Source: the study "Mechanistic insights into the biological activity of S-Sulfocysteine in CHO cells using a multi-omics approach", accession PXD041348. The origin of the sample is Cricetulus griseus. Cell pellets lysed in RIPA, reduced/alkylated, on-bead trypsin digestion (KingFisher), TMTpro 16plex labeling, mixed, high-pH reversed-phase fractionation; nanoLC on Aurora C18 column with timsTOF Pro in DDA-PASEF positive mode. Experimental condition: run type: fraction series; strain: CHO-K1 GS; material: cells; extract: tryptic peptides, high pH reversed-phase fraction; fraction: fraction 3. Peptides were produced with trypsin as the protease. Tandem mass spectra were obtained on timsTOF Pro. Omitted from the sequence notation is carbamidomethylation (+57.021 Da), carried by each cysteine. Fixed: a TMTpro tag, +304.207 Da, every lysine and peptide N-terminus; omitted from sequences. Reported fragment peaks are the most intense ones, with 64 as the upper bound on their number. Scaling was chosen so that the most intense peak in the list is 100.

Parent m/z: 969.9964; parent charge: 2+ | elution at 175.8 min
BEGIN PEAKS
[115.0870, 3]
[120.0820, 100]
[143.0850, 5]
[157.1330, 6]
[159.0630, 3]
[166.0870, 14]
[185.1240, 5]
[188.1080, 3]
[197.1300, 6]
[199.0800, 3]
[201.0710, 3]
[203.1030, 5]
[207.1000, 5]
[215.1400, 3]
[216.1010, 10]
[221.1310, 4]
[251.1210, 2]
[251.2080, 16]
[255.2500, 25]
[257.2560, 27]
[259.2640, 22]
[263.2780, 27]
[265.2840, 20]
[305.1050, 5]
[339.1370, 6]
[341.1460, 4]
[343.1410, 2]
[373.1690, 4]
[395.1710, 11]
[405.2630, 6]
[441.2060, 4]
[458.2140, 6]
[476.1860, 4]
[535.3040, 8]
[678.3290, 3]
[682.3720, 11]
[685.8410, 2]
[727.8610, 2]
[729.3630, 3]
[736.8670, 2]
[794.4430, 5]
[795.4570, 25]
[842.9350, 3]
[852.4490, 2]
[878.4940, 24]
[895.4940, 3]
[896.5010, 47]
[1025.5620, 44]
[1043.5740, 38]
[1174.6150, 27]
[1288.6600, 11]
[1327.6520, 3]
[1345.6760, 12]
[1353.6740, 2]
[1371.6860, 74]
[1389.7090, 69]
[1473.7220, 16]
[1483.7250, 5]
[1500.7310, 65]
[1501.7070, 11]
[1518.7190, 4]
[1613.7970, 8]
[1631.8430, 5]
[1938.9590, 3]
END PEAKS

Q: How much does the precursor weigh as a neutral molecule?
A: In daltons, 1937.978, from (m/z − 1.00728) × 2.

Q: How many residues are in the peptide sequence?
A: 14 amino acid residues.

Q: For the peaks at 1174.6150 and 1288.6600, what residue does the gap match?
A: Here the gap is 114.0450, a match for asparagine (N) with its residue mass of 114.0429.

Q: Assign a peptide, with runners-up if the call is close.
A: TEFLTFMNTELAAF
Confidence in the match: high, 99%
Other candidates: none close

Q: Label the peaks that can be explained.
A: 166.0870: y1, 535.3040: b2, 682.3720: b3, 795.4570: b4, 896.5010: b5, 1043.5740: b6, 1174.6150: b7, 1288.6600: b8, 1389.7090: b9, 1631.8430: b11, 878.4940: b5-H2O, 1025.5620: b6-H2O, 1371.6860: b9-H2O, 1500.7310: b10-H2O, 1501.7070: b10-NH3, 197.1300: int(LT-H2O), 215.1400: int(LT), 120.0820: F immonium